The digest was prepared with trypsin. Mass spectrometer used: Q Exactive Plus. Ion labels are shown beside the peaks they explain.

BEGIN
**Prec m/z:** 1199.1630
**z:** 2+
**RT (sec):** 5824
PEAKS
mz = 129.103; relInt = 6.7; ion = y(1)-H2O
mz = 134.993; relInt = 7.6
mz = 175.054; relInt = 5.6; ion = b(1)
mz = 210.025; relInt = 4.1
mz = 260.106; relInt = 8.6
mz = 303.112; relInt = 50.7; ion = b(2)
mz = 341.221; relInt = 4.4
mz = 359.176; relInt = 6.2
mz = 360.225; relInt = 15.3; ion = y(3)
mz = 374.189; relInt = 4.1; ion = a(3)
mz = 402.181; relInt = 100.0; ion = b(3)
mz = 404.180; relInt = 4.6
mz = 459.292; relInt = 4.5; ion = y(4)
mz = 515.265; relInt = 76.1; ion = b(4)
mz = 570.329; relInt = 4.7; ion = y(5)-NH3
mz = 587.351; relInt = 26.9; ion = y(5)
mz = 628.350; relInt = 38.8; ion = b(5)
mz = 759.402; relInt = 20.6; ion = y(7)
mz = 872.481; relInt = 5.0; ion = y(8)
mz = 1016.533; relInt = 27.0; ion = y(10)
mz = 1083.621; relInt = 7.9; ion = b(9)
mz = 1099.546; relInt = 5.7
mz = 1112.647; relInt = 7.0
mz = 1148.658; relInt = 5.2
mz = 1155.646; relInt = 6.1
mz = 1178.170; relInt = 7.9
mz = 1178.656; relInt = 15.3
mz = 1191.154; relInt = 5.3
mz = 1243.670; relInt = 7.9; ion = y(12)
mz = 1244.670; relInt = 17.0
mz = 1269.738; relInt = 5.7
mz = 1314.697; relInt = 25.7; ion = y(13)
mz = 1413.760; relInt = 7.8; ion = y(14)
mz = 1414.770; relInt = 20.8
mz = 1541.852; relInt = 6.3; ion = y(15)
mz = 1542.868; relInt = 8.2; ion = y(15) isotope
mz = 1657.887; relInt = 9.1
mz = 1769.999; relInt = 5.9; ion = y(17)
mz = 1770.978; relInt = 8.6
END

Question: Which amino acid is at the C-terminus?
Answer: K, that is, lysine.

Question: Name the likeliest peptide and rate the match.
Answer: [Carbamyl]-MQVILLDKVANLGSLGDQVNVK (confidence 90%)

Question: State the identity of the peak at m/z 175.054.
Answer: mz=175.054; ion=b(1); description=the first residue (M), charge 1+

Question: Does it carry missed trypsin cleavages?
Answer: 1, after K8.